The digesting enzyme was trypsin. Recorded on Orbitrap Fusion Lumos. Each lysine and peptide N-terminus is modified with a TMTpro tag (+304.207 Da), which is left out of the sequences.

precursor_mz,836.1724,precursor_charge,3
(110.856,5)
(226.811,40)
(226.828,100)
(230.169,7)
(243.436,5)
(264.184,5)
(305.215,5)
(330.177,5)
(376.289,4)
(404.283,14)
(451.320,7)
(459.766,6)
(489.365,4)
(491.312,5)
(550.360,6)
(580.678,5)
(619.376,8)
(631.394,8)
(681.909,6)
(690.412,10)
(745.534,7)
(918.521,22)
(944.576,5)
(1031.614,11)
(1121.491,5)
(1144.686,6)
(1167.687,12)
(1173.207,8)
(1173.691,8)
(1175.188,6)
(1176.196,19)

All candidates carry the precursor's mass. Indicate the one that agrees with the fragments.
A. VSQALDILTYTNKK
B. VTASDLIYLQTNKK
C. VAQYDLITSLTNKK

A, that is, VSQALDILTYTNKK.

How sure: 0.99
Explained peaks: whole tag = 305.22 | a1 = 376.29 | b1 = 404.28 | y1 = 451.32 | b2 = 491.31 | b3 = 619.38 | y5^2+ = 631.39 | y6^2+ = 681.91 | b4 = 690.41 | b6 = 918.52 | y11^2+ = 944.58 | b7 = 1031.61 | b8 = 1144.69